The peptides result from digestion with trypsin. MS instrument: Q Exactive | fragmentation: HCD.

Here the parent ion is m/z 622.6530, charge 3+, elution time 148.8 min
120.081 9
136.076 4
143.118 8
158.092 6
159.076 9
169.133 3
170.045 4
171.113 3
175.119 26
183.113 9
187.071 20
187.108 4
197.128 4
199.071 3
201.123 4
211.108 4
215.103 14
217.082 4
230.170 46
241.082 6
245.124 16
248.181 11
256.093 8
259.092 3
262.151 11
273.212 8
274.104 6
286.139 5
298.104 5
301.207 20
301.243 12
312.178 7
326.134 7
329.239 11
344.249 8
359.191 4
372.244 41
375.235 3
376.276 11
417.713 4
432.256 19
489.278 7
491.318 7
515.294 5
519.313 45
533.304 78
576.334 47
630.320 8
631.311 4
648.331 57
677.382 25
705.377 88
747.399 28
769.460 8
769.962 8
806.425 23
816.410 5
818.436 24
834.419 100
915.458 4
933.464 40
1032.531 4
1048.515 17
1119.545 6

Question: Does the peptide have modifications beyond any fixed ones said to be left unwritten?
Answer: Yes, namely a TMT 6/10/11-plex tag on the N-terminus.

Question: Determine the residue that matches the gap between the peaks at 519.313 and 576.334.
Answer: Observed difference: 57.021. Matching residue: glycine (G). Residue mass: 57.021.

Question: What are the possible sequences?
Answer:
1) [+229.1629]-AAFGEEVDAVDTGISR: 99%

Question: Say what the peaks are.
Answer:
ion	m/z
b(6)	834.419
b(5)	705.377
y(5)	533.304
y(6)	648.331
b(4)	576.334
intact tag	230.170
b(3)	519.313
b(2)	372.244
y(9)	933.464
y(7)	747.399
y(1)	175.119
a(5)	677.382
y(8)	818.436
a(6)	806.425
int(GE)	187.071
b(1)	301.207
y(4)	432.256
b(8)	1048.515
y(2)-NH3	245.124
int(VD)	215.103
y(2)	262.151
immonium F	120.081
int(TG)	159.076
int(IS-H2O)	183.113
a(1)	273.212
int(DTG-H2O)	256.093
y(6)-H2O	630.320
int(AV-CO)	143.118
a(2)	344.249
a(3)	491.318
int(EE-H2O)	241.082
b(9)	1119.545
y(1)-NH3	158.092
int(DTG)	274.104
b(6)-H2O	816.410
y(5)-H2O	515.294
int(VDA)	286.139
int(VD-CO)	187.108
int(IS)	201.123
int(TGIS)	359.191
y(10)	1032.531
y(9)-H2O	915.458
int(DT)	217.082
y(3)	375.235
int(DT-H2O)	199.071
int(EE)	259.092
int(AV)	171.113

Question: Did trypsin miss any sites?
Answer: The peptide contains none.

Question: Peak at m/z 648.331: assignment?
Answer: It is y(6) at m/z 648.331: the last 6 residues (DTGISR), charge 1+.

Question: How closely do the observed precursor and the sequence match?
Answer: The theoretical m/z is 622.6529, which gives an error of +0.1 ppm.

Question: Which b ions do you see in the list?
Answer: b1, b2, b3, b4, b5, b6, b8 and b9.